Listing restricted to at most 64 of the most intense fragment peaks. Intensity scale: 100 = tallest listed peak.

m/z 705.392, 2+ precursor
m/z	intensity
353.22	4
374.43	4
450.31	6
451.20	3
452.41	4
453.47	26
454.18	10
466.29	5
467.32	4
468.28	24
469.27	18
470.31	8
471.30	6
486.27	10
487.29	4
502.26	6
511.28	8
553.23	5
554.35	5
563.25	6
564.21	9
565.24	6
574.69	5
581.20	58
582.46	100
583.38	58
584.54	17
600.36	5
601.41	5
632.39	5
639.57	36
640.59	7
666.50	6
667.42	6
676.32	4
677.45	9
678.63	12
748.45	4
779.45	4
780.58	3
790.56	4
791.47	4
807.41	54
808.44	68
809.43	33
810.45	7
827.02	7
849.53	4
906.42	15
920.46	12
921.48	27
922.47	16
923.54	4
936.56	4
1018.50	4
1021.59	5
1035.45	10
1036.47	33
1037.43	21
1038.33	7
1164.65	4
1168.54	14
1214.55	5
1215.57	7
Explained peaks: 502.26 -> y4 | 748.45 -> y6 +FV | 849.53 -> y7 +T | 906.42 -> y8 +G | 454.18 -> y8(2+) | 1021.59 -> y9 +N[+0.9840] | 511.28 -> y9(2+) | 1168.54 -> y10 +F | 1036.47 -> b9 | 486.27 -> b4-18 | 1018.50 -> b9-18 | 1037.43 -> b9 isotope
Rank 1: QIFN[+0.9840]GTFVKLNK
P(correct): 0.99
Modifications: deamidation on N4
Formula: C66H104N16O18
Calculated monoisotopic mass: 1408.7715 Da
Intensity explained: 15%
Backbone bonds with an ion: 7 of 11
Source protein: Large ribosomal subunit protein uL30 (RPL7, P18124)
Organism: Homo sapiens

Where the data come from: Source organism: Homo sapiens. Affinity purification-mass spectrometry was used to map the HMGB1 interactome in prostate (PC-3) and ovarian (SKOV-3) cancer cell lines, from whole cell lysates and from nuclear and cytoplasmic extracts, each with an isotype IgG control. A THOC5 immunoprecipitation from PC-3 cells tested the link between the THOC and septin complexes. Sample conditions: material: cancer cells. The protease used was trypsin. Mass spectrometer LTQ Orbitrap Velos, fragmentation CID. The fragment scans are low resolution (about ±0.5 m/z).